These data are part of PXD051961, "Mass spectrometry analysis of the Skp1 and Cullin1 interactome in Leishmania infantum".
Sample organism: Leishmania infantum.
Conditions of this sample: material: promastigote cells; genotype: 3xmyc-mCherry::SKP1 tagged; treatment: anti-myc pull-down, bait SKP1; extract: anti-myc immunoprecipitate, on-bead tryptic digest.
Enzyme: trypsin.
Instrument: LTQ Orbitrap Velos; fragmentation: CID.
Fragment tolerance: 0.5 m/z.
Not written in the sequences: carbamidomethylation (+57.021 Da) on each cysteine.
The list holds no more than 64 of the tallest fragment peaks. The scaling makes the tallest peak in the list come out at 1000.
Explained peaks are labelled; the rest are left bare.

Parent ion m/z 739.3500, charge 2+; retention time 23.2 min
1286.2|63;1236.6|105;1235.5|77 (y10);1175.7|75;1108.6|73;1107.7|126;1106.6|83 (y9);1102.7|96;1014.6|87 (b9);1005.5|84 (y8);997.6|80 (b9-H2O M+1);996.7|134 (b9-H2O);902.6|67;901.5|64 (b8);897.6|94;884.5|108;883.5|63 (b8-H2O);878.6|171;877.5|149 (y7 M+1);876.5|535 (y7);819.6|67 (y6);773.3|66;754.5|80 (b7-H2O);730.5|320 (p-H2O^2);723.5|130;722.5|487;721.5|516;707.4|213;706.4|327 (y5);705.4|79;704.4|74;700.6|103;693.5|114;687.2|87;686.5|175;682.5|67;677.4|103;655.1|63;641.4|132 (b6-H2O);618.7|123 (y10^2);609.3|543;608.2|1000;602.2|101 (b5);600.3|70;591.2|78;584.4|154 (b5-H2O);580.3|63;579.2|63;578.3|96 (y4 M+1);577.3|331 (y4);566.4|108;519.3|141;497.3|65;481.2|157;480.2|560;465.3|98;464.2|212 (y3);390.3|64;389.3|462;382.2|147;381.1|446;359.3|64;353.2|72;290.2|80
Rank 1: EIETEGLELCER
Confidence: almost certain
Mods: only the fixed ones | Precursor error: +6.0 ppm | Backbone bonds with an ion: 8 of 11 | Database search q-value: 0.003 | Protein match: Cullin-like_protein-like_protein (LINF_240029100, A0A6L0XQK8) | Protein's organism: Leishmania infantum | Precursor neutral mass: 1476.685 Da